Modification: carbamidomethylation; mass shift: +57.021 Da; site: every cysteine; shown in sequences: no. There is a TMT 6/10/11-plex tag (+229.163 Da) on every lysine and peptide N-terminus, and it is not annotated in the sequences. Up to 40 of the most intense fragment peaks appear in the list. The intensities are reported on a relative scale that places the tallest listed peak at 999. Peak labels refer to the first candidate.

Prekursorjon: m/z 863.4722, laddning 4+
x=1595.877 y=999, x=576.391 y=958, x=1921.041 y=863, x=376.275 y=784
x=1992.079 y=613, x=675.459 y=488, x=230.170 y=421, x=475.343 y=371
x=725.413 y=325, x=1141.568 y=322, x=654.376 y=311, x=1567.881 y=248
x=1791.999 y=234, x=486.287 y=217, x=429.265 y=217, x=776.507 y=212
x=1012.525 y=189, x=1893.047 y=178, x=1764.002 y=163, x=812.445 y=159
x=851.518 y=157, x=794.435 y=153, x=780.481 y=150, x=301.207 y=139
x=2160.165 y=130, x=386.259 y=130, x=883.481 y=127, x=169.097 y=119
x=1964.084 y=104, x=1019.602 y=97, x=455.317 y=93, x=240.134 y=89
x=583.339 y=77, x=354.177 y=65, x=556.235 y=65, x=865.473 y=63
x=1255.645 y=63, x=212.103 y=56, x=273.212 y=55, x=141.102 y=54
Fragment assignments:
376.275: y1
475.343: y2
576.391: y3
675.459: y4
776.507: y5
301.207: b1
429.265: b2
486.287: b3
583.339: b4
654.376: b5
725.413: b6
812.445: b7
883.481: b8
1012.525: b9
1141.568: b10
1595.877: b12
1791.999: b14
1921.041: b15
1992.079: b16
2160.165: b18
794.435: b7-H2O
865.473: b8-H2O
273.212: a1
1567.881: a12
1764.002: a14
1893.047: a15
1964.084: a16
141.102: int(PA-CO)
169.097: int(PA)
240.134: int(PAA)
354.177: int(QGPA)
455.317: int(PK)
556.235: int(PAANSD)
780.481: int(PKPVE)
851.518: int(PKPVEA)
230.170: tag ion
Suggested sequence: AQGPAASAEEPKPVEAPAANSDQTVTVK
Match confidence: 99%
Could also be: -
Modified residues: only the fixed ones | Molecular formula: C141[13C]12H251N36[15N]3O50 | Mass error: -0.4 ppm | Intensity explained: 97% | Backbone bonds with an ion: 20 of 27 | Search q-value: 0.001 | Protein: Brain acid soluble protein 1 (BASP1, P80723) | Residues: 199-226 | Organism: Homo sapiens | Neutral mass: 3449.860 Da

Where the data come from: The sample is from Homo sapiens. Proteins were cut into peptides with trypsin. Acquisition instrument: Q Exactive. Charge deconvolution was applied to those fragments whose charge was readable.